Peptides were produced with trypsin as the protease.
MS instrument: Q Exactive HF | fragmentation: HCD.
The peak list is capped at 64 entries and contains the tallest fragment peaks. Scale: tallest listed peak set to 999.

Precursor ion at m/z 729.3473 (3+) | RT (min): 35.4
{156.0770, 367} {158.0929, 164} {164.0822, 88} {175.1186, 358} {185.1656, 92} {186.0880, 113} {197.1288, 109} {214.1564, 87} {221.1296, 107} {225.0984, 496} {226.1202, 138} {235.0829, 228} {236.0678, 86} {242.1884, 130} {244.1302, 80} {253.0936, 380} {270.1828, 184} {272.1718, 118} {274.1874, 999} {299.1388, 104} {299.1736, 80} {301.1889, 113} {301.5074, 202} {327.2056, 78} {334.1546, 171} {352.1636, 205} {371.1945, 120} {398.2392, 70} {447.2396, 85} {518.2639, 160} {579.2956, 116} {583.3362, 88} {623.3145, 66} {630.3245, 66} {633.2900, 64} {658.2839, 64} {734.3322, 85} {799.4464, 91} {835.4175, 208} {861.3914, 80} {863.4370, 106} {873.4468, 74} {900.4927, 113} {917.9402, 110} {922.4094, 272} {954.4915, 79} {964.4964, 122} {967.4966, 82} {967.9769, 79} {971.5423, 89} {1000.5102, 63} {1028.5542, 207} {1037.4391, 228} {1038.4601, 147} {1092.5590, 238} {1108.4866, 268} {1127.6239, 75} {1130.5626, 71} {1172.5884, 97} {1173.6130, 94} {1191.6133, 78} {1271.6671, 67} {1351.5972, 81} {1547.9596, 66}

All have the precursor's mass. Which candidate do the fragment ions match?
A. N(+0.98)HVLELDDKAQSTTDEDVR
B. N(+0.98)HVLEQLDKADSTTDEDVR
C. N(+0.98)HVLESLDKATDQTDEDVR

Final answer: B, N(+0.98)HVLEQLDKADSTTDEDVR. Counting the matched b and y ions gives 10 for A, 14 for B and 9 for C.

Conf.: near certain
Identified fragments: 158.0929 y1-NH3, 175.1186 y1, 225.0984 a2, 235.0829 b2-H2O, 236.0678 b2-NH3, 244.1302 internal-DK, 253.0936 b2, 274.1874 y2, 334.1546 b3-H2O, 352.1636 b3, 371.1945 internal-LEQ, 447.2396 b4-H2O, 518.2639 y4, 633.2900 y5, 734.3322 y6, 835.4175 b7, 861.3914 y15^2, 917.9402 y16^2, 922.4094 y8, 1037.4391 y9, 1108.4866 y10, 1351.5972 y12